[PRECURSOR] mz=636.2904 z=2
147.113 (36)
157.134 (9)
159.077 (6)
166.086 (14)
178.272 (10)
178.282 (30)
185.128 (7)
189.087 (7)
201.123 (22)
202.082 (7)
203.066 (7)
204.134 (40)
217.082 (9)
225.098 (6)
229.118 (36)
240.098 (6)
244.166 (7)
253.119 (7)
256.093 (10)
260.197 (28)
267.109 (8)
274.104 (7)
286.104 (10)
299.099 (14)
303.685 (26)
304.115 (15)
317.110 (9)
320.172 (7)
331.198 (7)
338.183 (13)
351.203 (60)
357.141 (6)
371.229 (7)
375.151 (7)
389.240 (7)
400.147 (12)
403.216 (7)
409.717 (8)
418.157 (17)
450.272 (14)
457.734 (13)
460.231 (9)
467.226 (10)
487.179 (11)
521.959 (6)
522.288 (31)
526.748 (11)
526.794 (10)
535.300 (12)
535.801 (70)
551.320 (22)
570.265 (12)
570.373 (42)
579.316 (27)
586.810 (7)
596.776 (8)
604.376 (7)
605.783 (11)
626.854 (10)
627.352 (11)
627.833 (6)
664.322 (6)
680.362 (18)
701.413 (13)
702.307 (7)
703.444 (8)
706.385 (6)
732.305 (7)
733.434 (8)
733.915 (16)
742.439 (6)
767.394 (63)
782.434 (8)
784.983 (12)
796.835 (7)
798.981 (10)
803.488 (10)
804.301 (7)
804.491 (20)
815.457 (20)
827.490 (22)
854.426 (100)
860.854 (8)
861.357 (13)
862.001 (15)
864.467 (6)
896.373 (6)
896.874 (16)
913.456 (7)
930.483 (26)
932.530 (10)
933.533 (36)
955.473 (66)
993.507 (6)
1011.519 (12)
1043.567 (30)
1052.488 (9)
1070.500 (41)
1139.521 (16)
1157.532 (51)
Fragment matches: 147.113 (y_1), 202.082 (b_2), 204.134 (y_2), 286.104 (int(SDT-H2O)), 299.099 (b_3-H2O), 304.115 (int(SDT)), 317.110 (b_3), 351.203 (y_3), 400.147 (b_4-H2O), 418.157 (b_4), 450.272 (y_4), 487.179 (b_5-H2O), 526.748 (y_10-H2O++), 551.320 (y_5), 570.265 (y_11-H2O++), 680.362 (y_6), 767.394 (y_7), 804.301 (b_8-H2O), 854.426 (y_8), 955.473 (y_9), 1052.488 (y_10-H2O), 1070.500 (y_10), 1139.521 (y_11-H2O), 1157.532 (y_11)
Peptide candidates:
1. [+43.0058]-ASDTSSETVFGK	good, 85%
2. anything else	speculative, 15%
Modified residues: carbamylation on the N-terminus
Monoisotopic mass: 1270.5677 Da
Error: -1.2 ppm
Intensity explained: 40%
Backbone bonds with an ion: 11 of 11
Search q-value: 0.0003
Organism: Homo sapiens
Order taken from the database: none

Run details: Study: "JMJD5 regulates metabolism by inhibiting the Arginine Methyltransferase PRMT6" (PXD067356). Species in the dataset: Homo sapiens and Mus musculus. The study asks how the dioxygenase JMJD5 acts on its targets and identifies arginine hydroxylation of ISY1, which then inhibits PRMT6. These runs analyse ISY1 in the presence of wild-type or catalytically dead JMJD5, in triplicate, presumably to detect the JMJD5-dependent hydroxylation. Conditions of this sample: genotype: JMJD5 catalytically dead mutant. Proteolysis was carried out with trypsin. Precursors were fragmented using HCD; instrument: Orbitrap Fusion Lumos.